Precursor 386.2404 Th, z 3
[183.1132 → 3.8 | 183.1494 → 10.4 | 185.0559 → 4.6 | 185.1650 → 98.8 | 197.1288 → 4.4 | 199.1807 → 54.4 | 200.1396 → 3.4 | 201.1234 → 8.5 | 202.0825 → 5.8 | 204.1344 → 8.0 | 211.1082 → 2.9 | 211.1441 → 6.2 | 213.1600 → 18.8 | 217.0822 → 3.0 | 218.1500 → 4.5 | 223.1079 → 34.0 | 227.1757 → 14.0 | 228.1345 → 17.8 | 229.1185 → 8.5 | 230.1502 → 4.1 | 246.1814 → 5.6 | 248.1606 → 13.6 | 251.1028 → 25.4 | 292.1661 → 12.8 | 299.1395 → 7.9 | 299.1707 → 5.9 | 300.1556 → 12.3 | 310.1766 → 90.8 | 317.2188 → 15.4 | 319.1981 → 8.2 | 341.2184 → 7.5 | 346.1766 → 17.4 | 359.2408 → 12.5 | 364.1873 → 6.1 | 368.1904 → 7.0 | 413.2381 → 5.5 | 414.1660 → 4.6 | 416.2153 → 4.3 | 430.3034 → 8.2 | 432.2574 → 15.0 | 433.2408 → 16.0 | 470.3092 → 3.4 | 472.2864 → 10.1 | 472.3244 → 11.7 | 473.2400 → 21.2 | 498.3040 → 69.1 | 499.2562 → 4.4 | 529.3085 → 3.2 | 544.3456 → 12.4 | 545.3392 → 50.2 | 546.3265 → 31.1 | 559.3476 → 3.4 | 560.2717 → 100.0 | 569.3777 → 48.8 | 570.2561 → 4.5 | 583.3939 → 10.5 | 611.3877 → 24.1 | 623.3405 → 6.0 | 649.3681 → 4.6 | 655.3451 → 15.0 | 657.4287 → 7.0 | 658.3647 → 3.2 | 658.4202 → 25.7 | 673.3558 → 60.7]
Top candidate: RLDLILNATK - firm, 99%
Matched intensity: 17%
Bond coverage: 5 of 9
Protein: Glutamine-dependent NAD(+) synthetase (QNS1, P38795)
Residues: 212-221
Precursor neutral mass: 1155.699 Da
Residues the ladder does not order: R1-L4, T9-K10
Peak annotations:
230.1502,y2-H2O
248.1606,y2
319.1981,y3
368.1904,b3-NH3
416.2153,y4-NH3
433.2408,y4
470.3092,a4
498.3040,b4
546.3265,y5
583.3939,a5
611.3877,b5

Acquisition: The material is from Saccharomyces cerevisiae. Conditions of this sample: material: affinity pull-down eluate. Digested with trypsin. Spectra were acquired on Orbitrap Fusion Lumos. Charge deconvolution was applied to those fragments whose charge was readable.